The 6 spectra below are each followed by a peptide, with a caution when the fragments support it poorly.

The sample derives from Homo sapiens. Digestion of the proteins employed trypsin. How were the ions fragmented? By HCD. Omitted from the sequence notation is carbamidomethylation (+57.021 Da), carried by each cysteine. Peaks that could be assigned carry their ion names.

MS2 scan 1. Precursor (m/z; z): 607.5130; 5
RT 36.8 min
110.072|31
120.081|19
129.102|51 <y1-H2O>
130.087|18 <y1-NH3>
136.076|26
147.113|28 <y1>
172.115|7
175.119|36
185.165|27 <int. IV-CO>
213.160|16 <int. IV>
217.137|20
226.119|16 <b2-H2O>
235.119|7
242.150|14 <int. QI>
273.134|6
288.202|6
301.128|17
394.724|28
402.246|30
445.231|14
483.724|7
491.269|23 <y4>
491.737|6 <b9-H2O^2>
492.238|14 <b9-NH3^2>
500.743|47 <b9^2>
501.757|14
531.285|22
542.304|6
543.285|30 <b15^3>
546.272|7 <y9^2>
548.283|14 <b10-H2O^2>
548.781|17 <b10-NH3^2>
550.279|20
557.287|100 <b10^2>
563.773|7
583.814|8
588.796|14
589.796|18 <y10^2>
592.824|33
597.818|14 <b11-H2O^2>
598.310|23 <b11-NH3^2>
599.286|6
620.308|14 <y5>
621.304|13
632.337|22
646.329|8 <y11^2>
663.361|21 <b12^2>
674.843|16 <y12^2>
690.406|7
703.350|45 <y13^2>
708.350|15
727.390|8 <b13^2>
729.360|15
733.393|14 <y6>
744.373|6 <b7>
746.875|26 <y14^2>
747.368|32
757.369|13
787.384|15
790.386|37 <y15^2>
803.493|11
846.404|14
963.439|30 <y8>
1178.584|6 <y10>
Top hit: DKGTGREQQIVIQSSGGLSKDDIENMVK via the M+1 peak (0.90)
Cleavages seen: 16 of 27
Protein match: Stress-70 protein, mitochondrial (HSPA9, P38646)
Protein positions: 536-563
Protein's organism: Homo sapiens

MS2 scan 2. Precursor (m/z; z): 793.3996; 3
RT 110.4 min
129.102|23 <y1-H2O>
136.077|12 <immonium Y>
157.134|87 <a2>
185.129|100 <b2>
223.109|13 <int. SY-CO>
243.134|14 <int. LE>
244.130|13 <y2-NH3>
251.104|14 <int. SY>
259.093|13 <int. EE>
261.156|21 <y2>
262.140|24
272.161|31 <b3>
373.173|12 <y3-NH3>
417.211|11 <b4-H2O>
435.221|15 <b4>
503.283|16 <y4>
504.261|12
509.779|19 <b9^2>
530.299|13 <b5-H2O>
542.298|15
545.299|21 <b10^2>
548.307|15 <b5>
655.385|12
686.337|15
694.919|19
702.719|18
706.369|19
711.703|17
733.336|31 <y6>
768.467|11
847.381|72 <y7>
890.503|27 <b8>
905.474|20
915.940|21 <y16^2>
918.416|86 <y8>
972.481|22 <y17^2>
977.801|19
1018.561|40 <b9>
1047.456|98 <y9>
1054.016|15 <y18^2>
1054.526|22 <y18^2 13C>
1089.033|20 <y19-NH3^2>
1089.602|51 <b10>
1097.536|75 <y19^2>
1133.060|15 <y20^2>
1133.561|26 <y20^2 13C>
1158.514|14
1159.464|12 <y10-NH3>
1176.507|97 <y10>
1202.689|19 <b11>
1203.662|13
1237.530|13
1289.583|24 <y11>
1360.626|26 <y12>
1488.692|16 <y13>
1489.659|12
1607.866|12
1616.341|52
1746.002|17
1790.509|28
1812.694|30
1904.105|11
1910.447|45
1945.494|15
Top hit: LASYLDKVQALEEANN(deam)DLENK (0.60); else LASYLDKVQALEEANNDLEN(deam)K (0.35)
The peaks do not settle the modification site.
Protein match: Keratin, type I cytoskeletal 9 (KRT9, P35527)
Protein positions: 164-184
Protein's organism: Homo sapiens

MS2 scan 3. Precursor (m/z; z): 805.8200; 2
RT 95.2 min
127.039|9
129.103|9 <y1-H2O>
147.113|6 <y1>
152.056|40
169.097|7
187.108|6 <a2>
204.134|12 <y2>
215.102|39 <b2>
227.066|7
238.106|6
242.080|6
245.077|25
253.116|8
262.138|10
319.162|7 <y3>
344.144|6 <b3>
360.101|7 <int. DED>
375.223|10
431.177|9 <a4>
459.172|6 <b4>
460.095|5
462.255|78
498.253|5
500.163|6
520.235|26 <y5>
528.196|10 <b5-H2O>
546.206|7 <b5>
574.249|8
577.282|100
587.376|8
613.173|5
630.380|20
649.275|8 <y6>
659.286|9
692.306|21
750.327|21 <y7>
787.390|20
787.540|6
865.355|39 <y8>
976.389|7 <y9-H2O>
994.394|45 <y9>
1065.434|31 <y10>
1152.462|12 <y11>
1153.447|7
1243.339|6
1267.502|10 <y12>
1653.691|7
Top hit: VDEDSAEDTQ(deam)SNDGK (0.95)
Precursor mass error: +1.7 ppm
Cleavages seen: 12 of 14
Protein match: STE20-like serine/threonine-protein kinase (SLK, Q9H2G2)
Protein positions: 561-575
Protein's organism: Homo sapiens

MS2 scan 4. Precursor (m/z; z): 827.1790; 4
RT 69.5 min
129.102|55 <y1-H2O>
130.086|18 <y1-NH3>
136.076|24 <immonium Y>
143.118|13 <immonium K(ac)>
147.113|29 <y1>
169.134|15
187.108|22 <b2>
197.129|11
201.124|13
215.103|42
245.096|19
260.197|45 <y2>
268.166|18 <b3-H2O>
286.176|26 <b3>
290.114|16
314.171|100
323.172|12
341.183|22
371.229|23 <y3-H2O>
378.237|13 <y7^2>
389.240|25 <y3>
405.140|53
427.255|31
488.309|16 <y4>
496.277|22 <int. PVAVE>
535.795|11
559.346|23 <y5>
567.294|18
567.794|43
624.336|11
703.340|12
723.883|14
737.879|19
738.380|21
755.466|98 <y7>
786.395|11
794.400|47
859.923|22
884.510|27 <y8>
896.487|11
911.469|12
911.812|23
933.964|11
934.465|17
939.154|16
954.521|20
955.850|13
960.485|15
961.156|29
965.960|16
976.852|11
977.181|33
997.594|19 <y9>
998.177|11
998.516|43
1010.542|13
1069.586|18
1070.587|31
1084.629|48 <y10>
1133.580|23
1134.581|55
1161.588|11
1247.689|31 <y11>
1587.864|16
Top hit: SVVLMSHLGRPDGVPMPDK(ac)YSLEPVAVELK (0.55); else (ac)-SVVLMSHLGRPDGVPMPDKYSLEPVAVELK (0.35)
The peaks do not settle the modification site.
Protein match: Phosphoglycerate kinase 1 (PGK1, P00558)
Protein positions: 57-86
Protein's organism: Homo sapiens

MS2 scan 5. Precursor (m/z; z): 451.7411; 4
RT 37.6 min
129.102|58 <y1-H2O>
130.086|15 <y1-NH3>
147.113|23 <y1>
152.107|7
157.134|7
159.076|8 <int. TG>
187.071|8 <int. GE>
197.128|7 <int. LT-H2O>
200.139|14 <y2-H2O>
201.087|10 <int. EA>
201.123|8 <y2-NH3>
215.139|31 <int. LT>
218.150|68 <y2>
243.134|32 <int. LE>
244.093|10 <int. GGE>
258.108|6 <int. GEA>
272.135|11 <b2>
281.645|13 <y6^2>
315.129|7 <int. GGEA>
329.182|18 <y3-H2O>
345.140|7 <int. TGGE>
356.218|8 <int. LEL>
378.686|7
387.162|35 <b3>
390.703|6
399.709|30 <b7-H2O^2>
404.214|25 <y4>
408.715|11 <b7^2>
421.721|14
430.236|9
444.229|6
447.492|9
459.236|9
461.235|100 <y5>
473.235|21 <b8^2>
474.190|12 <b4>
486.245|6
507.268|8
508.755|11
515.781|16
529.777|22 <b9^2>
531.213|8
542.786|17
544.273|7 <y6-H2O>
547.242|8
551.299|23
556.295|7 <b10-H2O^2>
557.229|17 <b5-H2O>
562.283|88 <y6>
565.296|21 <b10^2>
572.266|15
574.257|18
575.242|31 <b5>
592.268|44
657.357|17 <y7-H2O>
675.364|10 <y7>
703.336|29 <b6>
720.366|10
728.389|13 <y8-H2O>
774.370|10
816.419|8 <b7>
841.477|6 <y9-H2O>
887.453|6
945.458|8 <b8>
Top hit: RDDSTKLELALTGGEAK (0.99)
Precursor mass error: -1.2 ppm
Cleavages seen: 14 of 16
Protein match: A-kinase anchor protein 1, mitochondrial (AKAP1, Q92667)
Protein positions: 125-141
Protein's organism: Homo sapiens

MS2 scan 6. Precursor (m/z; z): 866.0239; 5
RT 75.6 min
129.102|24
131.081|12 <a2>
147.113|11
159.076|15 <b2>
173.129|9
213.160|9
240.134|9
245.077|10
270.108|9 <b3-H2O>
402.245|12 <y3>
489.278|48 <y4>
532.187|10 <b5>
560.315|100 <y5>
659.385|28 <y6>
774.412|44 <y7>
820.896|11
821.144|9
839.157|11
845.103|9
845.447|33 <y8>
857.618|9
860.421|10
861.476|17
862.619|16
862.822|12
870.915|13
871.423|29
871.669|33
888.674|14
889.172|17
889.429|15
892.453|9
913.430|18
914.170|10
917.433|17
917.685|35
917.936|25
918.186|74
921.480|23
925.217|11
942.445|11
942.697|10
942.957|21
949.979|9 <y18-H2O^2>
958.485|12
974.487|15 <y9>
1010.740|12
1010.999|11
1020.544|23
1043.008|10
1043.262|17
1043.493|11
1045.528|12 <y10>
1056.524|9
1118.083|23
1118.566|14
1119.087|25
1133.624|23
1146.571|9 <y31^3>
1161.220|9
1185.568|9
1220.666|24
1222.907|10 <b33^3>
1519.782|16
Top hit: GTEDEVEKYSESVKEAQEKLEQAEKKATDAEADVASLNR via the M+1 peak (0.90)
Cleavages seen: 11 of 38
Protein match: Tropomyosin beta chain (TPM2, P07951)
Protein positions: 52-90
Protein's organism: Homo sapiens